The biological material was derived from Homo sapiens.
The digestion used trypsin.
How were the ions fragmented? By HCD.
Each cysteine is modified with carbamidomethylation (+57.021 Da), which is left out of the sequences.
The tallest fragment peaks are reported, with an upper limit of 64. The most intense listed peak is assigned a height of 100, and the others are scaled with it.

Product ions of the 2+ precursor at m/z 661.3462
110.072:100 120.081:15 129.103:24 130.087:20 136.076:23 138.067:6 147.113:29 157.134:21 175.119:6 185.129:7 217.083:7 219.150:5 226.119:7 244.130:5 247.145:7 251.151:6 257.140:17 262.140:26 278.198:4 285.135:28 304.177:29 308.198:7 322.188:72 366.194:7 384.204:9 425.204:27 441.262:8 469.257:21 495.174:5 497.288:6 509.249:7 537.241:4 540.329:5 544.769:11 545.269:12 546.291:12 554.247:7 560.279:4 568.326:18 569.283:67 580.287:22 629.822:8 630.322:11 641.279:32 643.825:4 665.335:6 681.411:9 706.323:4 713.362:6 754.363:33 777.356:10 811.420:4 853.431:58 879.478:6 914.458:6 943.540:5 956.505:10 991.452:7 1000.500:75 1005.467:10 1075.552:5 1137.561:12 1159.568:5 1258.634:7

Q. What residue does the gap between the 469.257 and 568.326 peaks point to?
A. Gap of 99.069 observed, consistent with residue mass 99.068 for valine (V).

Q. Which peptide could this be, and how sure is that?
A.
#1 ALHFVISEYN[+0.9840]K (99%)

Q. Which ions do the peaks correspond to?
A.
- y1, 147.113
- y2, 262.140
- y3, 425.204
- y4, 554.247
- y5, 641.279
- y6, 754.363
- y7, 853.431
- y8, 1000.500
- y9, 1137.561
- y9^2, 569.283
- b2, 185.129
- b3, 322.188
- b4, 469.257
- b5, 568.326
- b6, 681.411
- y1-18, 129.103
- y1-17, 130.087
- y2-18, 244.130
- y9-18^2, 560.279
- b3-18, 304.177
- b8-18, 879.478
- a2, 157.134
- a4, 441.262
- a5, 540.329
- int. SE, 217.083
- int. FV-28, 219.150
- int. FV, 247.145
- int. LH, 251.151
- int. HF-28, 257.140
- int. HF, 285.135
- int. HFV, 384.204
- int. SEYN[+0.9840], 495.174
- int. LHFV, 497.288
- immonium H, 110.072
- immonium F, 120.081
- immonium Y, 136.076

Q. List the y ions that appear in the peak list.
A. y1, y2, y3, y4, y5, y6, y7, y8 and y9.

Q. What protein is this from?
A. Cystatin-SA (CST2, P09228), residues 47 to 57.